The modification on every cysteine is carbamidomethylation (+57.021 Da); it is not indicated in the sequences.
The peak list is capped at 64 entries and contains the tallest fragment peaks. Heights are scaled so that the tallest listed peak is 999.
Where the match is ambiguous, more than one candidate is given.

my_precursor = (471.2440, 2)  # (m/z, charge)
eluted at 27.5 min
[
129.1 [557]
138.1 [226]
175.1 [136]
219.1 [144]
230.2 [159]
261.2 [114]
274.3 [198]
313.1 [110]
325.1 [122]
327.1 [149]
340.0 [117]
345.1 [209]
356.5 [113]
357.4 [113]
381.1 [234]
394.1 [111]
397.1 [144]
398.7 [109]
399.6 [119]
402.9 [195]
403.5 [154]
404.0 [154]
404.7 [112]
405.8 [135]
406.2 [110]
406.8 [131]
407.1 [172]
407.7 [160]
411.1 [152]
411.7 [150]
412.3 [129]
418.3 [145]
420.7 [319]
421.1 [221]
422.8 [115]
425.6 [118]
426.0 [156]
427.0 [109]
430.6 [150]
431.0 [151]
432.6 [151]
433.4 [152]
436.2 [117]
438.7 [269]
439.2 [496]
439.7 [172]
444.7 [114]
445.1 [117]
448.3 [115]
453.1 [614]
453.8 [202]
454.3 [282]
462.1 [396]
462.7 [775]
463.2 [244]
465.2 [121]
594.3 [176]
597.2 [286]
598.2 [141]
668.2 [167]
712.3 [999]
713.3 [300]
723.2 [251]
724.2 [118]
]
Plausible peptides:
#1 TKDGHEVR - very strong, 99%
Mass error: +0.9 ppm
Explained intensity: 26%
Backbone bonds with an ion: 5 of 7
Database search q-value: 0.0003
Observed mass: 940.473 Da
Explained peaks: 175.1 y1, 230.2 b2, 274.3 y2, 327.1 b3-H2O, 345.1 b3, 420.7 y7++, 462.1 precursor-H2O++, 597.2 y5, 598.2 y5 M+1, 668.2 b6, 712.3 y6, 713.3 y6 M+1

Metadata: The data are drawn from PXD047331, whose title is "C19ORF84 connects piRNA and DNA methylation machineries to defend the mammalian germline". Source species: Mus musculus. Proteins were digested with trypsin. Data were collected with HCD fragmentation on Orbitrap Fusion Lumos. Low-resolution MS/MS; allow 0.5 m/z on fragment masses.